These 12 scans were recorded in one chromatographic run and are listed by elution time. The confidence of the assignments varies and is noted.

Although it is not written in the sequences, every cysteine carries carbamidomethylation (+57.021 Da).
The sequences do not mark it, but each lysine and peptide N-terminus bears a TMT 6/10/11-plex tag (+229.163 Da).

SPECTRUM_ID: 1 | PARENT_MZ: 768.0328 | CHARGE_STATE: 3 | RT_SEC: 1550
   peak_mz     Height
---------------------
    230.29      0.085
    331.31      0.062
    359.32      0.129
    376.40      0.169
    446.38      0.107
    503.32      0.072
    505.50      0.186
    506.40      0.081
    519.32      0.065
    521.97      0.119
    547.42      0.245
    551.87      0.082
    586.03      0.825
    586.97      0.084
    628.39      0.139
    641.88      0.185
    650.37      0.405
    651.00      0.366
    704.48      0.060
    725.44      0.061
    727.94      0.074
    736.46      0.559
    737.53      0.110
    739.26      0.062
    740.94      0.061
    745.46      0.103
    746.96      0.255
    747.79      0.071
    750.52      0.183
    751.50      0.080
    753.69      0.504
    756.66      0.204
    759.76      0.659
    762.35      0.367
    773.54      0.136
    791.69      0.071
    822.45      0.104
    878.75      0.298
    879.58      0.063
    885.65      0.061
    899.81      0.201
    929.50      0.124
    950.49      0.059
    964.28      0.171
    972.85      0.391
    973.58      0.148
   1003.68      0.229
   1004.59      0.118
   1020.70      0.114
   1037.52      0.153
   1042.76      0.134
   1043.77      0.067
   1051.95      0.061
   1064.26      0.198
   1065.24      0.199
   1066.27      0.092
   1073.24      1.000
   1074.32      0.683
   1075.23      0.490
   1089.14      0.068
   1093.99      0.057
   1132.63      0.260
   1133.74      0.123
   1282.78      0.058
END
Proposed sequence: unidentified
Neutral mass: 2301.077 Da

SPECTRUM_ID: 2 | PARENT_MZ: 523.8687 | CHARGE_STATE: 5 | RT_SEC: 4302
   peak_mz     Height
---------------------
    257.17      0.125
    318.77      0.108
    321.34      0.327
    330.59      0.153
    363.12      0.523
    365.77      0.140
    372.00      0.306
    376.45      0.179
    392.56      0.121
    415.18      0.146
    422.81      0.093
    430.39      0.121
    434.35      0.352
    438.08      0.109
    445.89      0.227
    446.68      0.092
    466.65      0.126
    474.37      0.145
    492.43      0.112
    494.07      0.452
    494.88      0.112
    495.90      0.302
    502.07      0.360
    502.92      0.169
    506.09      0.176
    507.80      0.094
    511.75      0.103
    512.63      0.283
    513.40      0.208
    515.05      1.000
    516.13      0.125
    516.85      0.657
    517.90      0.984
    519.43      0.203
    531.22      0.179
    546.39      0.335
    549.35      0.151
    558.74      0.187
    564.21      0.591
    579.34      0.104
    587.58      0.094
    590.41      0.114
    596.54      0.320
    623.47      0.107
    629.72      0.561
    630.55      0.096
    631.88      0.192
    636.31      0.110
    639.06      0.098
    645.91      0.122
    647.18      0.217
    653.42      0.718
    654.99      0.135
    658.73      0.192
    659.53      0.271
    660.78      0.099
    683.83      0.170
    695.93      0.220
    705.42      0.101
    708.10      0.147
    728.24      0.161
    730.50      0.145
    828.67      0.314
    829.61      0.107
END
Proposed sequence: EATQAVLDKPETLSSDASTR with a calcium ion in place of two protons (+37.947 Da); the site is not settled [very likely, 90%]
Species: Mus musculus | Neutral mass: 2614.307 Da
Fragment assignments: y16 3+ 653.42, y15 3+ 629.72, y3 363.12, y4 434.35, y14 3+ 596.54, b4 659.53, y5 549.35, b9 2+ 708.10, b5 730.50, b2 430.39, y6 636.31, y7-H2O 705.42

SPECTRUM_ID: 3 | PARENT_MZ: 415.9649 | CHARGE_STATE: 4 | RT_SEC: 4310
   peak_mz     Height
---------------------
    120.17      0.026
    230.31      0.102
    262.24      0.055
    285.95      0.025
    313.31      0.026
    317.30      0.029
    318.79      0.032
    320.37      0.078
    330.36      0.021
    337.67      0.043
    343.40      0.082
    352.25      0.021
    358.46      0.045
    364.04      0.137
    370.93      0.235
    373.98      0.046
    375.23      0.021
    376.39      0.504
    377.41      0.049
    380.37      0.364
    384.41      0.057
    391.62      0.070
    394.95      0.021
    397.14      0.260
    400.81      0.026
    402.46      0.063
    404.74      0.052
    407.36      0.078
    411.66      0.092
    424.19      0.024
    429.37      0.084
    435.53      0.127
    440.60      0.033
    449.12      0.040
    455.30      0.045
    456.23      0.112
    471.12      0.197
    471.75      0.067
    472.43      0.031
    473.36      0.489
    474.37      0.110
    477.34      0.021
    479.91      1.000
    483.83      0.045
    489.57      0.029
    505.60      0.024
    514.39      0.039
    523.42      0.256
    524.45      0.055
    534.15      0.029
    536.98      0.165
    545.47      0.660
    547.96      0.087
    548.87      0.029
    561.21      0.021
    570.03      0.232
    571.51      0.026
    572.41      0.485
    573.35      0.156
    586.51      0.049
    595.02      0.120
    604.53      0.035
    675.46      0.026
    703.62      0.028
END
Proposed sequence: ATAVMPDGQFK with a calcium ion in place of two protons (+37.947 Da); the site is not settled [very likely, 90%]
Species: Mus musculus | Neutral mass: 1659.830 Da
Fragment assignments: y6 2+ 479.91, y7 2+ 545.47, y1 376.39, b3 473.36, b4 572.41, y2 523.42, b9 2+ 570.03, b4 iso1 573.35, y8 2+ 595.02, b3 iso1 474.37, p-H2O 4+ 411.66, b5-H2O 2+ 343.40, b2 402.46, y2 iso1 524.45, y1 iso1 377.41, imm. F 120.17

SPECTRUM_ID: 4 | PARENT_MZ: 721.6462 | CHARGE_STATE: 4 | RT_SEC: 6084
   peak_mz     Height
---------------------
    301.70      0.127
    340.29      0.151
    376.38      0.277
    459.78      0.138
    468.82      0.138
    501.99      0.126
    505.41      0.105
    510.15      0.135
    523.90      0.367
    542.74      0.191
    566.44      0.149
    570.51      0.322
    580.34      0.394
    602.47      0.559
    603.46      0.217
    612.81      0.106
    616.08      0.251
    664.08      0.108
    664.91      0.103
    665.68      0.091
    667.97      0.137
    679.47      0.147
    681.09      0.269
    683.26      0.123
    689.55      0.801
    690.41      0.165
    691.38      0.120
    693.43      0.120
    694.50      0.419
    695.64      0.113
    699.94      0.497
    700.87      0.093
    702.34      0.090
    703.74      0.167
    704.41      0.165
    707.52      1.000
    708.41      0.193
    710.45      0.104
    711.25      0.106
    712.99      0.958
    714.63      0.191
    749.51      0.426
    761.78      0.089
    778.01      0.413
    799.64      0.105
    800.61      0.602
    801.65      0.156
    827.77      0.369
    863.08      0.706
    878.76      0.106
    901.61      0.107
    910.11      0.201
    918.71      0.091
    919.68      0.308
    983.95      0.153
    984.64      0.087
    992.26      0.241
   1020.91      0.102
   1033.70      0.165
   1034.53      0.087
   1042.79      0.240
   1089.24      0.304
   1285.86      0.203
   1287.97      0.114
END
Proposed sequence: QVIHPNQIAVVQEQFTPTPEK, carrying a sodium ion in place of a proton (+21.982 Da) at an undetermined site [very likely, 90%]
Species: Mus musculus | Neutral mass: 2882.556 Da
Fragment assignments: b4 707.52, b4-H2O 689.55, y13 2+ 863.08, y5 800.61, y3 602.47, y11 2+ 778.01, b8 2+ 580.34, y12 2+ 827.77, b7 2+ 523.90, b3 570.51, y14 2+ 919.68, y17 2+ 1089.24, y1 376.38, b9 2+ 616.08, b15 2+ 992.26, b16 2+ 1042.79, y3 iso1 603.46, b4 iso1 708.41, b4-H2O iso1 690.41, b16-H2O 2+ 1033.70, y5 iso1 801.65, b6 2+ 459.78, y6 901.61, y2 505.41, b6 or b14 2+ 918.71

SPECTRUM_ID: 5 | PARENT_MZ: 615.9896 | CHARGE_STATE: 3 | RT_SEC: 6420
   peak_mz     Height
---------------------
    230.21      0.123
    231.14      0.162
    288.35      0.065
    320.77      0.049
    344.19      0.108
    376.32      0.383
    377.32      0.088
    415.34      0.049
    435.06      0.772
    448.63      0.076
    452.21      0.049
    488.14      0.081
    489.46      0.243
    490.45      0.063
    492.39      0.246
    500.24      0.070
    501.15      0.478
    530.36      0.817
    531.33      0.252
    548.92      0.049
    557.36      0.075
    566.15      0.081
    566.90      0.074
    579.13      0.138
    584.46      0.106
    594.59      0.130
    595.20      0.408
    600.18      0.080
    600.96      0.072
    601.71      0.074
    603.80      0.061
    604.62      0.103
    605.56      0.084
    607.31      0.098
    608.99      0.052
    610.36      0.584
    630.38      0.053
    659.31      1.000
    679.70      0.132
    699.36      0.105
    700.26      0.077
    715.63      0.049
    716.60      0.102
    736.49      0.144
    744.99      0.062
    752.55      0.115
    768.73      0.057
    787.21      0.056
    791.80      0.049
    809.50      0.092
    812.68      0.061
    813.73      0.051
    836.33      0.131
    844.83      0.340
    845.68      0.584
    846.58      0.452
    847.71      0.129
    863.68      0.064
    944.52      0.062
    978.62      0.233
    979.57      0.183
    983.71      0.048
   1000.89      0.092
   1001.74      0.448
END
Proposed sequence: NADGYIDLDELK plus a sodium ion in place of a proton (+21.982 Da), site not determined [very likely, 90%]
Species: Mus musculus | Neutral mass: 1844.947 Da
Fragment assignments: y9 2+ 659.31, b3 530.36, y5 2+ 435.06, p-H2O 3+ 610.36, b9-H2O 2+ 595.20, y1 376.32, b3 iso1 531.33, y6 2+ 492.39, y2 489.46, b7 978.62, b7 iso1 979.57, b10 2+ 679.70, b1 344.19, y10 2+ 716.60, y1 iso1 377.32, b6 863.68, y2 iso1 490.45, b9 2+ 603.80, y8 2+ 630.38, y3 2+ 320.77, y7 2+ 548.92, b2 415.34, y6 983.71

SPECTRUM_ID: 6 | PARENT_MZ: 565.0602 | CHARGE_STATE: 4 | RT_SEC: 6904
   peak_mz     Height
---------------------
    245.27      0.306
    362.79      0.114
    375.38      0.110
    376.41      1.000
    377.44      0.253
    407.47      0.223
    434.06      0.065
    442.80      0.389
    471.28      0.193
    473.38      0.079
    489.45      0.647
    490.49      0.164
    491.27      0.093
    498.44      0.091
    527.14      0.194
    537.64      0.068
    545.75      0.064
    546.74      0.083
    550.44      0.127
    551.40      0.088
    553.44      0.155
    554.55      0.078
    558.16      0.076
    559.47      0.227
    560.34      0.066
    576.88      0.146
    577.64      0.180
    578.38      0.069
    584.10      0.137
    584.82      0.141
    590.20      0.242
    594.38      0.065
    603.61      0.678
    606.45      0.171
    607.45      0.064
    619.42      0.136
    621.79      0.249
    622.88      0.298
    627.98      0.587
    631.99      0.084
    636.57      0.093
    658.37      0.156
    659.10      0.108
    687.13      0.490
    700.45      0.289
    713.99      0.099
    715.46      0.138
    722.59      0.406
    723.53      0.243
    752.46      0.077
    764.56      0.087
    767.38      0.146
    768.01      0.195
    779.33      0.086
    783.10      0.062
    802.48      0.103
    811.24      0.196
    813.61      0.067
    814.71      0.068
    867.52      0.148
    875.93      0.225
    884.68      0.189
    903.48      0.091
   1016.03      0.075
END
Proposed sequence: VNQELAGYTGGDVSFIK picked at isotope +1 [near certain, 99%]
PTMs: only the fixed ones | Species: Mus musculus | Neutral mass: 2256.212 Da (M+1 peak)
Fragment assignments: y1 376.41, b9 2+ 603.61, y2 489.45, y11 2+ 687.13, y12 2+ 722.59, b6 2+ 442.80, y2 2+ 245.27, b10-H2O 2+ 622.88, b4 700.45, y1 iso1 377.44, y4 723.53, b14 2+ 811.24, b15 2+ or b6 884.68, y2 iso1 490.49, y10 2+ 658.37, b6-NH3 867.52, y9 2+ 576.88, b13 2+ 767.38, y3 636.57, y13 2+ 779.33, b10 2+ 631.99, b5 813.61, b9-H2O 2+ 594.38

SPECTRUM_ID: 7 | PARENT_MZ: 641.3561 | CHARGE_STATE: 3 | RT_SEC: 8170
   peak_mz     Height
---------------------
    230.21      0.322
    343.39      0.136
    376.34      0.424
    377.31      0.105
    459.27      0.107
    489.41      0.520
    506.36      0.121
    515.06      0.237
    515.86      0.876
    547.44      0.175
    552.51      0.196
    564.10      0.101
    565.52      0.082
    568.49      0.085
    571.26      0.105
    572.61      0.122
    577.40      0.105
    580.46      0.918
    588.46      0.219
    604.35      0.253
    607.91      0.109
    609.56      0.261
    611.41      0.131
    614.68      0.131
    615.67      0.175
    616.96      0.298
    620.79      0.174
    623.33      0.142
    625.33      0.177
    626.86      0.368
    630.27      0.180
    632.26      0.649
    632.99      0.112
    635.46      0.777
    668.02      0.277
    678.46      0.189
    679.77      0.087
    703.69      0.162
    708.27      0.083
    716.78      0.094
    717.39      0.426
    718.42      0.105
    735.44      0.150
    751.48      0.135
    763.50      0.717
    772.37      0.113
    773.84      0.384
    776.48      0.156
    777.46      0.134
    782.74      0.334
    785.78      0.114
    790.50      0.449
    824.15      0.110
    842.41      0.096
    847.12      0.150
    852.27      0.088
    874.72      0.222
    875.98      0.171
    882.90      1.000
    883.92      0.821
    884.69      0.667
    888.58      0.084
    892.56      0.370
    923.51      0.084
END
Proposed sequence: not identified
Neutral mass: 1921.046 Da

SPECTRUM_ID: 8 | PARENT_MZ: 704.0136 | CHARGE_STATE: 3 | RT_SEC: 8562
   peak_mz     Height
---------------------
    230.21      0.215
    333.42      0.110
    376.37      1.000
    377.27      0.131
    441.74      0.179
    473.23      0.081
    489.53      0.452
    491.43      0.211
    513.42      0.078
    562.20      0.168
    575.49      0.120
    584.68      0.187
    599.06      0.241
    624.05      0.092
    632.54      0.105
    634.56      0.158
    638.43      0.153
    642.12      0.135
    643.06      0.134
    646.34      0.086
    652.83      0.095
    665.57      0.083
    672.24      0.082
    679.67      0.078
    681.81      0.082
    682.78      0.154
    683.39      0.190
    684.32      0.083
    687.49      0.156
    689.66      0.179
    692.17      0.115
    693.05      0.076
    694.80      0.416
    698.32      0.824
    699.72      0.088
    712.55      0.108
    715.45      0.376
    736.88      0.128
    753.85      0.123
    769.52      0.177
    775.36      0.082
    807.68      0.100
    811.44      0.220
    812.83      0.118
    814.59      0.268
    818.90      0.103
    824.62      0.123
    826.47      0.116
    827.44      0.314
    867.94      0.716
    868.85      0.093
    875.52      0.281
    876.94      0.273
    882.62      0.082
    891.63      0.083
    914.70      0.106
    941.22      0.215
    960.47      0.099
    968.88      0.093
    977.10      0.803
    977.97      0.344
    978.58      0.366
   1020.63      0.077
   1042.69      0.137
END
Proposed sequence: MGAPEAGMAEYLFDK and a sodium ion in place of a proton (+21.982 Da), position not fixed by the fragments [very likely, 90%]
Species: Mus musculus | Neutral mass: 2109.019 Da
Fragment assignments: y1 376.37, b14 2+ 867.94, b3 489.53, b5 715.45, y14 2+ 875.52, b10 2+ 599.06, y12 2+ 811.44, y2 491.43, y8 2+ 634.56, y3 638.43, y1 iso1 377.27, b12 2+ 736.88, y5 914.70

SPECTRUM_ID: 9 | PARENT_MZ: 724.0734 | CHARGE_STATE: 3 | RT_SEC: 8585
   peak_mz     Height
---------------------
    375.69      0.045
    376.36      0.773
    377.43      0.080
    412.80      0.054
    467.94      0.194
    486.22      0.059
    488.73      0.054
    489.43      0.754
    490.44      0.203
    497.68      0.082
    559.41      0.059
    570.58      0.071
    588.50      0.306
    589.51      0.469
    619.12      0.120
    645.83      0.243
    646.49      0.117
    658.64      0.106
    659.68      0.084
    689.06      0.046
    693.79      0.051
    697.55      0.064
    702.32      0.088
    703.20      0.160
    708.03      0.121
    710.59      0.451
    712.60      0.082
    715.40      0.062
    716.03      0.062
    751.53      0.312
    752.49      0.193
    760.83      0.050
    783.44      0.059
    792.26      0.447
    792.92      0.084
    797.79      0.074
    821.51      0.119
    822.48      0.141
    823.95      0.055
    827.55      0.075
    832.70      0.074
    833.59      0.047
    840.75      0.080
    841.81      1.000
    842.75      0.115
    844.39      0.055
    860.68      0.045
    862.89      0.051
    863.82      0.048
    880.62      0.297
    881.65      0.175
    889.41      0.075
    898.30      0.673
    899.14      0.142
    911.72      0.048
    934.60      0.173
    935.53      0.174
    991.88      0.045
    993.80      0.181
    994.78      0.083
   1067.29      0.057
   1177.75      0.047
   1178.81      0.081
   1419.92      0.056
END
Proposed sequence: GGSQVYIGN[Deamidated]ALEYVLK [very likely, 95%]
PTMs: deamidation on N9 | Species: Mus musculus | Neutral mass: 2169.198 Da
Fragment assignments: b14 2+ 841.81, y1 376.36, y2 489.43, b15 2+ 898.30, b10 2+ 589.51, b12 2+ 710.59, b13 2+ 792.26, y4 751.53, y3 588.50, y5 880.62, b11 2+ 645.83, y2 iso1 490.44, b7 2+ 467.94, y4 iso1 752.49, y6 993.80, y5 iso1 881.65, b7 934.60, y9 2+ 619.12, b6 821.51, y6 iso1 994.78, y6 2+ 497.68, y1 iso1 377.43, y3-H2O 570.58, b4 559.41, b12 1419.92, b10 1177.75

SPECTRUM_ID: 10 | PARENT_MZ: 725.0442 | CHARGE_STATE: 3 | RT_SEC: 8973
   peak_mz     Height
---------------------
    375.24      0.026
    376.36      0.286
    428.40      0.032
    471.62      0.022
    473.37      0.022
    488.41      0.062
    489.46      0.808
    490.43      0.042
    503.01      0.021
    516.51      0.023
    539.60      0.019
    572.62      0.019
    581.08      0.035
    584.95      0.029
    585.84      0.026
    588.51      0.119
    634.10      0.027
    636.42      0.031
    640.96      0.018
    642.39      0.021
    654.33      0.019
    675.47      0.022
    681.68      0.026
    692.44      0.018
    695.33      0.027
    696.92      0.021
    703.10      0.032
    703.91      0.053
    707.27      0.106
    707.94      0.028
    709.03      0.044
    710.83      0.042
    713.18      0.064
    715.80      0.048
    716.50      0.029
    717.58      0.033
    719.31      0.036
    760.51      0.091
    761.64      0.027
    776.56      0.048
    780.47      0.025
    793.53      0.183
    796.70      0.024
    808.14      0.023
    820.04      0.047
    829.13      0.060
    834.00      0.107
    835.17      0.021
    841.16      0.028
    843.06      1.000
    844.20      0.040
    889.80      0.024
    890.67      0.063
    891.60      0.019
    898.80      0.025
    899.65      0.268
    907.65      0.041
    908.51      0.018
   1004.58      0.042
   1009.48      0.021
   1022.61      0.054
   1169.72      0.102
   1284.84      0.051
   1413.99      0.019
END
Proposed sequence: VVSNFMDFDEN[Deamidated]GVLK [very likely, 95%]
PTMs: deamidation on N11 | Species: Mus musculus | Neutral mass: 2172.111 Da
Fragment assignments: b13 2+ 843.06, y2 489.46, y1 376.36, b14 2+ 899.65, b12 2+ 793.53, y3 588.51, b13-H2O 2+ 834.00, b10 2+ 707.27, b8 1169.72, y5 760.51, b7 1022.61, b9 1284.84, b5 776.56, y2 iso1 490.43, b6 907.65, b2 428.40, y5 iso1 761.64, b6 iso1 908.51

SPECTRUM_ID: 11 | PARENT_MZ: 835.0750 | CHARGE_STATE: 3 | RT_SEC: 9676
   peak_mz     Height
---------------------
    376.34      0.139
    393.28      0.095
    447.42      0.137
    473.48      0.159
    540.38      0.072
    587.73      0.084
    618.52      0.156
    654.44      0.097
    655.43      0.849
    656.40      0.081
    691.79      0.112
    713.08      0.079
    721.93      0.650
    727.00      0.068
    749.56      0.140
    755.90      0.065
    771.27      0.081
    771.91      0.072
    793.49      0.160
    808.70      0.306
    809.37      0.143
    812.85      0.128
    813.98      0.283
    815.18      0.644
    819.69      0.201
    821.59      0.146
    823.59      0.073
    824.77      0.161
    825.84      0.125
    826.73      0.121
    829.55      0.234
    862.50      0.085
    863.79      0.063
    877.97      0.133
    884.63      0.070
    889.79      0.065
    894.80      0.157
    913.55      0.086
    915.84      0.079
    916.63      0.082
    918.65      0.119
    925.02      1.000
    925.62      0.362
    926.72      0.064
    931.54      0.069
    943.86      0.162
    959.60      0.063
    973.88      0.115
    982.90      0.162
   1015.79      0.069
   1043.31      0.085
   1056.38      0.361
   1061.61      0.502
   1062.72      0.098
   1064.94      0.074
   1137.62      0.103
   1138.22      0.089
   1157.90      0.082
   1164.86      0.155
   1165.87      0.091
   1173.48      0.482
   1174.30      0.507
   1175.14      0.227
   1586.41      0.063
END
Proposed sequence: no confident match
Neutral mass: 2502.203 Da

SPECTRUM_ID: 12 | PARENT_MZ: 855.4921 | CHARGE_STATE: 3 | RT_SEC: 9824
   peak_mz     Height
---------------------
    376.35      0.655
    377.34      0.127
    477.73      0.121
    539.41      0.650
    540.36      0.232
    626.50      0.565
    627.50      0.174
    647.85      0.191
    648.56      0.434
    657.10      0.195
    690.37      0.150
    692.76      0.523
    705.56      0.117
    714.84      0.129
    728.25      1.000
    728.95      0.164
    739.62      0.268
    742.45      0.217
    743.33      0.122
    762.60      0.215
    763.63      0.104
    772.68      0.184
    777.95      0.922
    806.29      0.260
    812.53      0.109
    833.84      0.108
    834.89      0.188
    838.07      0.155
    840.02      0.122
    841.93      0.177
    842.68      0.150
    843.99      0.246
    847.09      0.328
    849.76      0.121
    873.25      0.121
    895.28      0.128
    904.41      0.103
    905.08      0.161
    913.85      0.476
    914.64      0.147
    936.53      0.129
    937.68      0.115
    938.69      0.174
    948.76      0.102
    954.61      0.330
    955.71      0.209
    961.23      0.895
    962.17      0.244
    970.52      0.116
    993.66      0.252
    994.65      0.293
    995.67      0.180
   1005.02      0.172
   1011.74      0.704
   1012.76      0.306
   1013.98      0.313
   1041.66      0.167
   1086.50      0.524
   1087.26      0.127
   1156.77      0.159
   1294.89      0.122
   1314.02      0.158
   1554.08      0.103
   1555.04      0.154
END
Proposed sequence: GITAAVVIN[Deamidated]GSVAAVGNTISYK [toss-up, 40%]; none of these [toss-up, 60%]
Neutral mass: 2563.454 Da
Fragment assignments: b14 2+ 728.25, b15 2+ 777.95, b19-H2O 2+ or y17 2+ 961.23, y7 1011.74, y1 376.35, y2 539.41, y3 626.50, b21-H2O 2+ 1086.50, b13 2+ 692.76, b18 2+ 913.85, y6 954.61, b20 2+ 1013.98, y7 iso1 1012.76, y7-NH3 994.65, y4 739.62, y14 2+ or b16 2+ 806.29, y7-H2O 993.66, y2 iso1 540.36, b6 742.45, y6 iso1 955.71, b12 2+ 657.10, y7-NH3 iso1 995.67, y3 iso1 627.50, y6-H2O or b8-H2O 936.53, y1 iso1 377.34, b6 iso1 743.33, p-H2O 3+ 849.76, b19 2+ 970.52, b15 1554.08

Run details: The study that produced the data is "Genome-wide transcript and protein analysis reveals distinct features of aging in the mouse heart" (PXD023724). In terms of species, the sample is from Mus musculus. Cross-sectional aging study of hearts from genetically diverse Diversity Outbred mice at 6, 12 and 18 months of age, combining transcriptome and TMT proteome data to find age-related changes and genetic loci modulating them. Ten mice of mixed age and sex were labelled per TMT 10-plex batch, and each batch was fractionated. Proteins were digested with trypsin. Mass spectrometer Orbitrap Fusion, fragmentation CID. Fragment masses are of low resolution, good to about 0.5 m/z.